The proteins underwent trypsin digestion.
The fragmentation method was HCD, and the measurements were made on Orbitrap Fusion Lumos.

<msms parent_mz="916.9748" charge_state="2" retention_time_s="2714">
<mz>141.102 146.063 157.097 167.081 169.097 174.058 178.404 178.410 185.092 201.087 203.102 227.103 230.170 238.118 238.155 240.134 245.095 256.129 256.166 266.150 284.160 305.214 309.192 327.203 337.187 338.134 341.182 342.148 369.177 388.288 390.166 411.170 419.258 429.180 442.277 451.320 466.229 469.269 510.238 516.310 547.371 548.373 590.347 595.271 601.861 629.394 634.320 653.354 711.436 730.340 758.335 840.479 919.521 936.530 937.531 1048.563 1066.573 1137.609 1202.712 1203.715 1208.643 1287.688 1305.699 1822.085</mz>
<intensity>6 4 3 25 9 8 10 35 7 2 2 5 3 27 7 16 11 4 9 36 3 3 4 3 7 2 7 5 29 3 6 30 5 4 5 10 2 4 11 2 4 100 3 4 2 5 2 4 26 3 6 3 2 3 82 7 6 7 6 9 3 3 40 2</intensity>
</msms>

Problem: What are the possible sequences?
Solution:
#1 [+42.0106]-MAPSVPAAEPEYPK[+304.2071] (99%)

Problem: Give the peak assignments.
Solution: 141.102: internal AP-CO, 146.063: a1, 157.097: internal PS-CO, 167.081: internal PS-H2O, 169.097: internal AP, 174.058: b1, 185.092: internal PS, 201.087: internal AE, 227.103: internal EP, 238.118: internal APS-H2O, 240.134: internal PAA, 245.095: b2, 256.129: internal APS, 266.150: internal PSV-H2O, 284.160: internal PSV, 305.214: whole tag, 342.148: b3, 369.177: internal PAAE, 390.166: internal PEY, 411.170: b4-H2O, 429.180: b4, 451.320: y1, 466.229: internal PAAEP, 510.238: b5-H2O, 548.373: y2, 595.271: internal PAAEPE, 653.354: y9++, 711.436: y3, 840.479: y4, 919.521: y5-H2O, 937.531: y5, 1048.563: y6-H2O, 1066.573: y6, 1137.609: y7, 1208.643: y8, 1287.688: y9-H2O, 1305.699: y9

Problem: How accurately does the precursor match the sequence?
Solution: That is an error of 0.0 ppm, since the calculated m/z is 916.9748.

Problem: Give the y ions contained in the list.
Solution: y1, y2, y3, y4, y5, y6, y7, y8 and y9.